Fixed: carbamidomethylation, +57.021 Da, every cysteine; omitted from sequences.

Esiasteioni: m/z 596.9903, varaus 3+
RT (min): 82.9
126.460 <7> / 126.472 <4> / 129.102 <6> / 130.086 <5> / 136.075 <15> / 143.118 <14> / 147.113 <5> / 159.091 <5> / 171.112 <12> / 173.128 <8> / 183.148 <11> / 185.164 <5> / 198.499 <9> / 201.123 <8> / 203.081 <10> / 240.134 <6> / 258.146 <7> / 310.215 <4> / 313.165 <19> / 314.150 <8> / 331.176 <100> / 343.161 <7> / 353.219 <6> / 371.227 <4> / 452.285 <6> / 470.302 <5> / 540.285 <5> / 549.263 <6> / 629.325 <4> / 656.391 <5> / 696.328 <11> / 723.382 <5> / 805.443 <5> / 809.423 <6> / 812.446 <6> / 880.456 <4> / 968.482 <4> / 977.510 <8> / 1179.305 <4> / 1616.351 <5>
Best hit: VASIVLNDPALFAEW[Oxidation]K, probability 0.75
Ion assignments: 129.102 = y1-H2O, 130.086 = y1-NH3, 143.118 = a2, 147.113 = y1, 159.091 = immonium W, 171.112 = b2, 240.134 = b3-H2O, 258.146 = b3, 331.176 = y2-H2O, 343.161 = internal LND, 353.219 = b4-H2O, 371.227 = b4, 452.285 = b5-H2O, 470.302 = b5, 540.285 = y14(3+), 549.263 = y4, 629.325 = internal PALFAE, 696.328 = y5, 809.423 = y6, 812.446 = b8, 880.456 = y7, 977.510 = y8

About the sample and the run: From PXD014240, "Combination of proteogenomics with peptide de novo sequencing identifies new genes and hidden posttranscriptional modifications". Species of origin: Sordaria macrospora. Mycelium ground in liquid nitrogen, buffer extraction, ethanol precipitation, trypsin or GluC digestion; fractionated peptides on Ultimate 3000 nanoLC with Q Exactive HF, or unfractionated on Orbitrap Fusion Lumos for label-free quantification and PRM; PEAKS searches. Experimental condition: strain: R19027 (wild type); genotype: wild type; genome: PRJNA391581; material: mycelium; time: 7 days; medium: BMM liquid medium; method: trypsin digestion, pH 8. Proteins were digested with trypsin.